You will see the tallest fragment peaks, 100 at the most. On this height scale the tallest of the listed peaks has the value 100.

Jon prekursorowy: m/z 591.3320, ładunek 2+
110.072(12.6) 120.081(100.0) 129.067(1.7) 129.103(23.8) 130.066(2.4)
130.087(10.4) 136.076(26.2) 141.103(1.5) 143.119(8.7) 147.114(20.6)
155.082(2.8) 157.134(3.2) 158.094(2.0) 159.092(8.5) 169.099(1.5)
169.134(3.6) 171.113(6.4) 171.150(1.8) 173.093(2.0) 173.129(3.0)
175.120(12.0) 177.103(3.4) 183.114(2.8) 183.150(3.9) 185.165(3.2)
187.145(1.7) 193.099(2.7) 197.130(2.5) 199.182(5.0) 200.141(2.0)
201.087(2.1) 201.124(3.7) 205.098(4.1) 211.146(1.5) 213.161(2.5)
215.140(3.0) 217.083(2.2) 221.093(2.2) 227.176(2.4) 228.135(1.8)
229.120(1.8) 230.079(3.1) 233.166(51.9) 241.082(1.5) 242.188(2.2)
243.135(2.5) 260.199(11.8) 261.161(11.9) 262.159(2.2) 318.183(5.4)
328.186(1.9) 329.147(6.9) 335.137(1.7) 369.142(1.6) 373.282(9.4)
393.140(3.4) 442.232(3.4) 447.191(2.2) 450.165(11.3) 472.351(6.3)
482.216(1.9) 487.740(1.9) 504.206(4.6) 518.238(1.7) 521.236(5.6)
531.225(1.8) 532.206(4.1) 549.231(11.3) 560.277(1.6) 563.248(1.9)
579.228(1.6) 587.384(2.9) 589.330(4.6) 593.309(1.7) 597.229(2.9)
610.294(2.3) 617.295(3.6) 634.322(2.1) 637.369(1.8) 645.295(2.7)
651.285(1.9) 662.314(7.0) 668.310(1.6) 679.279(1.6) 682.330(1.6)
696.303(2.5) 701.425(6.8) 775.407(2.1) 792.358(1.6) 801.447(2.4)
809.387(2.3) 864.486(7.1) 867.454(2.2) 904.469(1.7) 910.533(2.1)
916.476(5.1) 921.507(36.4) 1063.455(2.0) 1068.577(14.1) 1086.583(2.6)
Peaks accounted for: 147.114 = y1+, 260.199 = y2+, 373.282 = y3+, 472.351 = y4+, 587.384 = y5+, 701.425 = y6+, 864.486 = y7+, 921.507 = y8+, 1068.577 = y9+, 261.161 = b2+, 318.183 = b3+, 809.387 = b7+, 129.103 = y1-H2O+, 130.087 = y1-NH3+, 242.188 = y2-H2O+, 792.358 = b7-NH3+, 904.469 = b8-H2O+, 233.166 = a2+, 177.103 = internal FG-CO, 185.165 = internal VI-CO, 193.099 = internal GY-CO, 199.182 = internal IL-CO, 205.098 = internal FG, 213.161 = internal VI, 221.093 = internal GY, 227.176 = internal IL, 230.079 = internal ND, 328.186 = internal DVI, 329.147 = internal NDV, 335.137 = internal GYN, 393.140 = internal YND, 442.232 = internal NDVI, 450.165 = internal GYND, 120.081 = immonium F, 136.076 = immonium Y
Candidate: IFGYNDVILK
Confidence in the match: very high
Mods: none
Chemical formula: C57H88N12O15
Monoisotopic mass: 1180.6492 Da
Error: +0.2 ppm
Neutral mass: 1180.649 Da
Stretches of unproven order: none

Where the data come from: The digest was prepared with trypsin. Frag. method: HCD.